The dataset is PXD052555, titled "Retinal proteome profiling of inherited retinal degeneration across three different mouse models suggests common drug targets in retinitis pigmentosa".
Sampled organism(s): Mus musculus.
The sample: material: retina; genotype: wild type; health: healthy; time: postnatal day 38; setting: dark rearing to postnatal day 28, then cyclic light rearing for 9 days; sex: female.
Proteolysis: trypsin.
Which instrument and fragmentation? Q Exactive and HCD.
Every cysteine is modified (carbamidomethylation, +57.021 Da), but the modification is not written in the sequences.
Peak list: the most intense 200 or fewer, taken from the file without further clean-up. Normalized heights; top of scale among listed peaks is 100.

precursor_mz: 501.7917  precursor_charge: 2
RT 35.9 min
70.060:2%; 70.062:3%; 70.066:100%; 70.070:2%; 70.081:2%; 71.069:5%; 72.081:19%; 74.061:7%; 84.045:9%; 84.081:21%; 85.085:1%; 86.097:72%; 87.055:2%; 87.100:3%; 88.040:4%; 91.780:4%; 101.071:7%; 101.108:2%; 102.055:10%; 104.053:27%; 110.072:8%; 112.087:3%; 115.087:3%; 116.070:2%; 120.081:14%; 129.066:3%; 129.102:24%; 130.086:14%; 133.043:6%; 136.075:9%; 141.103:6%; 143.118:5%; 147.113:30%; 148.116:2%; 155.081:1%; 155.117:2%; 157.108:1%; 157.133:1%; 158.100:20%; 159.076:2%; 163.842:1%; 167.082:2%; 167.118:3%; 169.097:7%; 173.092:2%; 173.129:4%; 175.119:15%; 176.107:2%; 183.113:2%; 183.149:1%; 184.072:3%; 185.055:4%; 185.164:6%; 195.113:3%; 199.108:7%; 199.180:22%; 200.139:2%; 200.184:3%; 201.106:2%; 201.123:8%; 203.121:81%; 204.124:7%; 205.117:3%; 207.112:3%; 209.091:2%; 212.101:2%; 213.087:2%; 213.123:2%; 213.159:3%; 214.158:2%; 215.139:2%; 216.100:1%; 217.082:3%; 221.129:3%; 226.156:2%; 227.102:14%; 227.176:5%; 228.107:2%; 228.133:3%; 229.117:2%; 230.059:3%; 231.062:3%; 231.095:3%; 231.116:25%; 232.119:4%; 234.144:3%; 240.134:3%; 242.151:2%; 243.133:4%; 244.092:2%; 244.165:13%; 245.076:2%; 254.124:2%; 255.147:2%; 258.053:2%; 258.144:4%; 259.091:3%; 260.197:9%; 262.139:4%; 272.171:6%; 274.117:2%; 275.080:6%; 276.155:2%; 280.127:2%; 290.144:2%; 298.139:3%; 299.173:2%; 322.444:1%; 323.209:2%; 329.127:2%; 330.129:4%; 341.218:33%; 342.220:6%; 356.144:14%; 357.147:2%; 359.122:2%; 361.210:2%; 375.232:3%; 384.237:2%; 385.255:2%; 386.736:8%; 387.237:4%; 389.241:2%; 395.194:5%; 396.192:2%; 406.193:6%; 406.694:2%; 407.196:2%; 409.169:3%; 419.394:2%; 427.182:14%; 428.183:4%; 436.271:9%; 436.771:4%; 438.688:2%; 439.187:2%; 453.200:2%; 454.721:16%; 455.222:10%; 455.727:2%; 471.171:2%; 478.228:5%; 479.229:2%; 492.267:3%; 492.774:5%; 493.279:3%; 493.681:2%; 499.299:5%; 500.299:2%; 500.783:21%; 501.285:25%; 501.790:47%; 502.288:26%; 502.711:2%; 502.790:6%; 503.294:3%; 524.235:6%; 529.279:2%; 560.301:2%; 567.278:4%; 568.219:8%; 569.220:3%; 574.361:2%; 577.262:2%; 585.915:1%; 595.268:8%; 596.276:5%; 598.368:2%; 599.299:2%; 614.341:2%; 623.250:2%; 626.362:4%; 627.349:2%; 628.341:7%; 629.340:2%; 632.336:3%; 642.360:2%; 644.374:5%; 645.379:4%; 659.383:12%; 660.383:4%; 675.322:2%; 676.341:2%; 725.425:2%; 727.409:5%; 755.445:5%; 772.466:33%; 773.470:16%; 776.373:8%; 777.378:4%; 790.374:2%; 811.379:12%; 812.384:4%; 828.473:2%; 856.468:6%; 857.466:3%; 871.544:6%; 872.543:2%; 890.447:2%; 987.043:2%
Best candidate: MVINRLEK - almost certain, 99%
Modified residues: none; Theoretical neutral mass: 1001.5692 Da; Error: -0.3 ppm; Cleavages seen: 6 of 7; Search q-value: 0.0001; Neutral mass: 1001.569 Da; Order not fixed by the main ion series: N4-R5
Ions assigned:
  72.081 immonium V
  84.045 immonium E-H2O
  84.081 immonium K-NH3
  85.085 immonium K-NH3 M+1
  86.097 immonium L/I
  87.055 immonium N
  87.100 immonium L/I M+1
  101.108 immonium K
  102.055 immonium E
  104.053 immonium M
  112.087 immonium R-NH3
  129.102 y1-H2O
  130.086 y1-NH3
  147.113 y1
  148.116 y1 M+1
  203.121 a2
  204.124 a2 M+1
  231.116 b2
  232.119 b2 M+1
  258.144 y2-H2O
  276.155 y2
  384.237 internal INR
  386.736 y6(2+)
  387.237 y6(2+) M+1
  389.241 y3
  436.271 y7(2+)
  436.771 y7(2+) M+1
  501.790 prec(2+)
  502.288 prec(2+) M+1
  502.790 prec(2+) M+2
  503.294 prec(2+) M+3
  614.341 b5
  642.360 y5-NH3
  659.383 y5
  660.383 y5 M+1
  755.445 y6-NH3
  772.466 y6
  773.470 y6 M+1
  828.473 a7
  856.468 b7
  857.466 b7 M+1
Probably mixed in: CNVENLPR (2+), giving y1 175.119, y2 272.171, b2 275.080, y3 385.255, y4 499.299, y5 628.341, y6 727.409